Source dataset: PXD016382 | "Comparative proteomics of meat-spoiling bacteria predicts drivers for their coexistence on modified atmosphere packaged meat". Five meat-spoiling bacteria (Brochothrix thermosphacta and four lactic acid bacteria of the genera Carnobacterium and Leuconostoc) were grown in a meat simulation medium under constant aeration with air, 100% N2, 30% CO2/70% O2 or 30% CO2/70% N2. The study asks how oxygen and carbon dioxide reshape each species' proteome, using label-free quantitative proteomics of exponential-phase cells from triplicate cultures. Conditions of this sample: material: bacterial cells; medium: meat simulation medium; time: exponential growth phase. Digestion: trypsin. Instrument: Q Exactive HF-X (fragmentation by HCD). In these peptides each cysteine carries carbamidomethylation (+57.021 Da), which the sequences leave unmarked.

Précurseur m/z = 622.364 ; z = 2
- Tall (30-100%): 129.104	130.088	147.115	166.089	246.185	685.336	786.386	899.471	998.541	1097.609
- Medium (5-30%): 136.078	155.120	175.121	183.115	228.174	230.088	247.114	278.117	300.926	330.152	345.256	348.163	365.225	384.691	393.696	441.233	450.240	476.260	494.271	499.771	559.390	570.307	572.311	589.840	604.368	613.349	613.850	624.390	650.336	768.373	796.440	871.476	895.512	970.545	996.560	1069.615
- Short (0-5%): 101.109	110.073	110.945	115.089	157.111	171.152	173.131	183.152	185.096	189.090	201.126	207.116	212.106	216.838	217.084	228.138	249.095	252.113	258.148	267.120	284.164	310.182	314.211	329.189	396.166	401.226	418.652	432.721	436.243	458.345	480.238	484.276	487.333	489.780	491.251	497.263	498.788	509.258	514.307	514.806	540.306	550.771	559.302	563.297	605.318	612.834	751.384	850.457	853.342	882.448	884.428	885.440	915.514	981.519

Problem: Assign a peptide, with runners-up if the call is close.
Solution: RVANEDTLVVK (near certain, 99%)

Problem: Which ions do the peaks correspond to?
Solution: b9+ 998.54 | y1+ 147.12 | y2+ 246.19 | b8+ 899.47 | y1-H2O+ 129.10 | b7+ 786.39 | y1-NH3+ 130.09 | b10+ 1097.61 | b6+ 685.34 | a9+ 970.55 | b8-H2O++ 441.23 | precursor-NH3++ 613.85 | b7++ 393.70 | y5+ 559.39 | y3+ 345.26 | a10+ 1069.62 | y2-H2O+ 228.17 | b7-H2O+ 768.37 | b8++ 450.24 | a8+ 871.48 | b9++ 499.77 | b7-H2O++ 384.69 | b5+ 570.31 | b8-NH3+ 882.45 | b9-NH3+ 981.52 | b10-H2O++ 540.31 | int DT-CO 189.09 | int TLV 314.21 | y4+ 458.35 | int DT 217.08 | imm K 101.11

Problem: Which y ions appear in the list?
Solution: y1, y2, y3, y4 and y5.